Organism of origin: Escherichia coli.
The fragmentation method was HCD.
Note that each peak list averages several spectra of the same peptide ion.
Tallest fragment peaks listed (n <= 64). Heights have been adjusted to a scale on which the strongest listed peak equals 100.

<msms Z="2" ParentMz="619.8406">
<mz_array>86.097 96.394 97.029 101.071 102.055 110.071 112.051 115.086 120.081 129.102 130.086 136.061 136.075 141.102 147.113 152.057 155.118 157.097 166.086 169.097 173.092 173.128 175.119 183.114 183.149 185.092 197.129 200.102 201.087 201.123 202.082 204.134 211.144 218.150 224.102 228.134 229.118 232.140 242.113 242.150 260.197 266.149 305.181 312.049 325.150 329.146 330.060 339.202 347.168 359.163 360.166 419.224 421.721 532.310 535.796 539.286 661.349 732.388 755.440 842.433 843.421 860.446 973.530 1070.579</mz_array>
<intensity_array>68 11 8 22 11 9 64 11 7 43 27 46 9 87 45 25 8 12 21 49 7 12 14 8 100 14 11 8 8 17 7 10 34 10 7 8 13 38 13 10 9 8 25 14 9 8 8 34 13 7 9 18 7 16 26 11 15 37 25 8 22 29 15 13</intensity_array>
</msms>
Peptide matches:
- PAPLQAELNSAK, probability 99%
Mods: none | Formula: C54H91N15O18 | Source protein: Multidrug resistance protein MdtE (mdtE, P37636) | Protein positions: 94-105 | Residues whose order the peaks leave open: P1-A2
Fragment annotation: {"183.149": "int(PL-CO)", "141.102": "a2", "86.097": "immonium L/I", "169.097": "b2", "147.113": "y1", "129.102": "y1-H2O", "732.388": "y7", "211.144": "int(PL)", "339.202": "int(PLQ)", "860.446": "y8", "130.086": "y1-NH3", "535.796": "y10^2", "305.181": "y3", "101.071": "immonium Q", "843.421": "y8-NH3", "419.224": "y4", "201.123": "y2-NH3", "532.310": "y5", "661.349": "y6", "973.530": "y9", "1070.579": "y10", "102.055": "immonium E", "539.286": "int(PLQAE)", "218.150": "y2", "242.150": "int(LQ)", "266.149": "b3", "228.134": "int(LN)", "200.102": "int(QA)", "329.146": "int(QAE)", "201.087": "int(AE)", "842.433": "y8-H2O", "421.721": "y8-H2O^2", "173.092": "int(AE-CO)", "202.082": "int(NS)"}